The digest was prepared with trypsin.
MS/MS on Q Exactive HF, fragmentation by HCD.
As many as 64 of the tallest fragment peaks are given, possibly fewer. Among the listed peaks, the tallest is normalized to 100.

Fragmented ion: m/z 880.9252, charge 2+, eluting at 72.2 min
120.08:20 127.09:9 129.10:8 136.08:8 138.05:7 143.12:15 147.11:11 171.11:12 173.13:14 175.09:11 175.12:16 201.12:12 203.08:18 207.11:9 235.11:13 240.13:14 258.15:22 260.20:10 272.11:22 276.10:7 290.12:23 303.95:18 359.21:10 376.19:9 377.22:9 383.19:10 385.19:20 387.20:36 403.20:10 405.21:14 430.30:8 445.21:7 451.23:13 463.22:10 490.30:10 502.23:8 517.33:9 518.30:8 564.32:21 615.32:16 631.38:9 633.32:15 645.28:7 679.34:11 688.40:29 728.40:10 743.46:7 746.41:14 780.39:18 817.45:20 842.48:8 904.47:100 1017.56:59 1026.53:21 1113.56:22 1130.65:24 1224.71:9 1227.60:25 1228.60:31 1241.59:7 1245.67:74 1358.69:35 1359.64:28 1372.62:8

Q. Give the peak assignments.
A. 175.12 is y1 +R | 451.23 is y3 +FE | 564.32 is y4 +I | 679.34 is y5 +D | 780.39 is y6 +T | 1026.53 is y8 +FV | 1113.56 is y9 +S | 1227.60 is y10 +N | 203.08 is b2 +AM | 290.12 is b3 +S | 403.20 is b4 +I | 272.11 is b3-18 | 385.19 is b4-18 | 175.09 is a2 | 376.19 is internal-DIF | 463.22 is internal-FVTD | 120.08 is Imm-F | 1228.60 is y10+i

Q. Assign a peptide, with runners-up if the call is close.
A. AMSIMNSFVTDIFER (0.99)

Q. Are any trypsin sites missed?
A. None were missed.